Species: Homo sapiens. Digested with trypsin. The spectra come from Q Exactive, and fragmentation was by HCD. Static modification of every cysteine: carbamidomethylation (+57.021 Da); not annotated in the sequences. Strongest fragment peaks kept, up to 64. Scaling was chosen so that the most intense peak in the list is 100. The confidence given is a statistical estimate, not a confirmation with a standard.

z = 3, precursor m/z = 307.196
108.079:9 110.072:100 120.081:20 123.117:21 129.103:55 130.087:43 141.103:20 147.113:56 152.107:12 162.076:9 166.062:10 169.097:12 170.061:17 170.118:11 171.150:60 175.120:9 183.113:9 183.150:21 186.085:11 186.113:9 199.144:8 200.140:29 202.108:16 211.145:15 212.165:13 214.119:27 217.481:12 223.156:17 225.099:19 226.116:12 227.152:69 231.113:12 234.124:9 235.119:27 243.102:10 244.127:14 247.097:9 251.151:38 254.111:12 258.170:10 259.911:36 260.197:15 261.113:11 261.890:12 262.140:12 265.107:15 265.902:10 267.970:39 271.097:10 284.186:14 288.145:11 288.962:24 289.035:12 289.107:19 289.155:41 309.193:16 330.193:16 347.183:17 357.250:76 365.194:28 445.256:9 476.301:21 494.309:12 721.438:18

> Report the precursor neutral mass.
Using (m/z − 1.00728) × 3, the mass is 918.566 Da.

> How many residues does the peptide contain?
8 residues in total.

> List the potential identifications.
* VVNLHPLK	very strong, 99%

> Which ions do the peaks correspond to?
{"110.07": "H immonium", "129.10": "y1-H2O", "130.09": "y1-NH3", "147.11": "y1", "171.15": "a2", "199.14": "b2", "260.20": "y2", "357.25": "y3", "365.19": "int. NLH", "476.30": "y4-H2O", "494.31": "y4", "721.44": "y6"}

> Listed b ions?
b2.

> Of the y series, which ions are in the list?
y1, y2, y3, y4 and y6.

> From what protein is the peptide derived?
General transcription factor 3C polypeptide 1 (GTF3C1, Q12789), residues 522 to 529.

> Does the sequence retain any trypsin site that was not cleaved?
It has none.